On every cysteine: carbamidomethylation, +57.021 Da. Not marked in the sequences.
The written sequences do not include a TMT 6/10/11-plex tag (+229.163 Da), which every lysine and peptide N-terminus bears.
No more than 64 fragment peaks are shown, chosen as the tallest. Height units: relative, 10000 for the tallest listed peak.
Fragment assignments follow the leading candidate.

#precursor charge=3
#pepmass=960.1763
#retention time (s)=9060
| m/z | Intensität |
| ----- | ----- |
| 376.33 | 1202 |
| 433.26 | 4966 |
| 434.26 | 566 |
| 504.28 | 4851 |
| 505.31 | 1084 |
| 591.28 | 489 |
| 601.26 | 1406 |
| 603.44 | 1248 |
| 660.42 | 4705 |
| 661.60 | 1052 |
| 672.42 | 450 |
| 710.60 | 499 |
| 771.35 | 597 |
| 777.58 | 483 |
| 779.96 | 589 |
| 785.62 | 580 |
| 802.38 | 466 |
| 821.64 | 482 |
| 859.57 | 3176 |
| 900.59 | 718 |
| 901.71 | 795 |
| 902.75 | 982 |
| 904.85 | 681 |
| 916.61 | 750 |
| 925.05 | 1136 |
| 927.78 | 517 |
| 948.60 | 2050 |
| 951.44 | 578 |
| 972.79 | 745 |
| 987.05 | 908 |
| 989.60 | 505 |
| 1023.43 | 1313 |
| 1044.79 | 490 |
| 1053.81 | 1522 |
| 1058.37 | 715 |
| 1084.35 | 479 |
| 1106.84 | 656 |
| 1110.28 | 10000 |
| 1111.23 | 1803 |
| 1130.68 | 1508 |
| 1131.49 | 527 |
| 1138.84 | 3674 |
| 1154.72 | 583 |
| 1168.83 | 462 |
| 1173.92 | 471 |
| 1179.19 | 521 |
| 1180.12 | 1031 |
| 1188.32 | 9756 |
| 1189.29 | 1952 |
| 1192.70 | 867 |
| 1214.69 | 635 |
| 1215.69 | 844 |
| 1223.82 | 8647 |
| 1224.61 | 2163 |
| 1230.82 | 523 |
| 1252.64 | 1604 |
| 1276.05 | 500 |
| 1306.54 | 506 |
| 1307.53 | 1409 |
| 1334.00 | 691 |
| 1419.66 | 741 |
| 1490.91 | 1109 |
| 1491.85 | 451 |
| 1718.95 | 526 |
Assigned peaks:
* 376.33 = y1
* 433.26 = y2
* 434.26 = y2 isotope
* 504.28 = y3
* 505.31 = y3 isotope
* 591.28 = b3
* 603.44 = y4
* 660.42 = y5
* 661.60 = y5 isotope
* 859.57 = b13++
* 901.71 = y7
* 925.05 = b14++
* 989.60 = b15++
* 1053.81 = b16++
* 1110.28 = b17++
* 1138.84 = b18++
* 1179.19 = b19-H2O++
* 1188.32 = b19++
* 1192.70 = b8
* 1214.69 = b20-H2O++
* 1223.82 = b20++
* 1306.54 = b9
* 1419.66 = b10
* 1490.91 = b11
* 1491.85 = b11 isotope
Candidate: FDVWSNDVNLANLMEQLGVAGK
Match probability: 99%
PTMs: only the fixed ones
Theoretical neutral mass: 2877.5101 Da
Share of listed intensity explained: 66%
Backbone bonds with an ion: 14 of 21
Protein match: Adenylate cyclase type 9 (ADCY9, O60503)
Protein positions: 507-528
Protein's organism: Homo sapiens
Order taken from the database: F1-V3, W4-V8, N12-L13

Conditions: Sampled organism(s): Homo sapiens. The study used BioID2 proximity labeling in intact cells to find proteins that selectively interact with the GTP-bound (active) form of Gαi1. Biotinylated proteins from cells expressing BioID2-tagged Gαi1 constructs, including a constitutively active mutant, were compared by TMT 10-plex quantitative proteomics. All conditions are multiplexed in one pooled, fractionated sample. enzyme=trypsin. Instrument: Orbitrap Fusion (fragmentation by CID). The fragment scans are low resolution (about ±0.5 m/z).